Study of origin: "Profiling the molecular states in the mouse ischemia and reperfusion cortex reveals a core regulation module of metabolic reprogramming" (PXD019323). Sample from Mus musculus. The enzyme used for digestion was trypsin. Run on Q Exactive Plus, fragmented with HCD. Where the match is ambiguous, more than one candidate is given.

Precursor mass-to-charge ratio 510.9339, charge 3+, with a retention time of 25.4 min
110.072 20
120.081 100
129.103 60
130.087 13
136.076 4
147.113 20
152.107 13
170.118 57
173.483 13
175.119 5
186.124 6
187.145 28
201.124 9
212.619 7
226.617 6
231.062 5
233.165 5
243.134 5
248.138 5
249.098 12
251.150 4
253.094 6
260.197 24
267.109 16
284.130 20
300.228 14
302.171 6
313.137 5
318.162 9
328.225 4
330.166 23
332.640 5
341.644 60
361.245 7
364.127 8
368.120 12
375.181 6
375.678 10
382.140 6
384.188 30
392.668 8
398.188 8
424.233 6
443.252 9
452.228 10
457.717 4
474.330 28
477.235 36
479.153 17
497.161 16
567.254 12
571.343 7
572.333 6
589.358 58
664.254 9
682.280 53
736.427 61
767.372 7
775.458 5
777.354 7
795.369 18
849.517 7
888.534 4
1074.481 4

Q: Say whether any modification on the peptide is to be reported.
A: Yes. Reportable: hydroxyisobutyrylation on K10.

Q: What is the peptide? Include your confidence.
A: GKEHDDIFDK[+86.0368]LK
Estimated confidence: 0.90
Competing matches: none found

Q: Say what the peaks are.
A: 120.081 [imm. F]; 736.427 [y5]; 341.644 [b6(2+)]; 129.103 [y1-H2O]; 589.358 [y4]; 682.280 [b6]; 477.235 [FDK[+86.0368] internal]; 474.330 [y3]; 260.197 [y2]; 330.166 [DK[+86.0368] internal]; 284.130 [b5(2+)]; 110.072 [imm. H]; 147.113 [y1]; 795.369 [b7]; 497.161 [EHDD internal]; 267.109 [EH internal]; 300.228 [K[+86.0368]L-CO internal]; 130.087 [y1-NH3]; 567.254 [b5]; 368.120 [HDD internal]; 249.098 [EH-H2O internal]; 452.228 [b4]; 443.252 [DK[+86.0368]L internal]; 398.188 [b7(2+)]; 364.127 [EHD-H2O internal]; 767.372 [a7]; 849.517 [y6]; 777.354 [b7-H2O]; 571.343 [y4-H2O]; 424.233 [a4]; 572.333 [y4-NH3]; 186.124 [b2]; 382.140 [EHD internal]; 226.617 [b4(2+)]; 253.094 [HD internal]; 302.171 [DK[+86.0368]-CO internal]; 332.640 [b6-H2O(2+)]; 231.062 [DD internal]; 328.225 [K[+86.0368]L internal]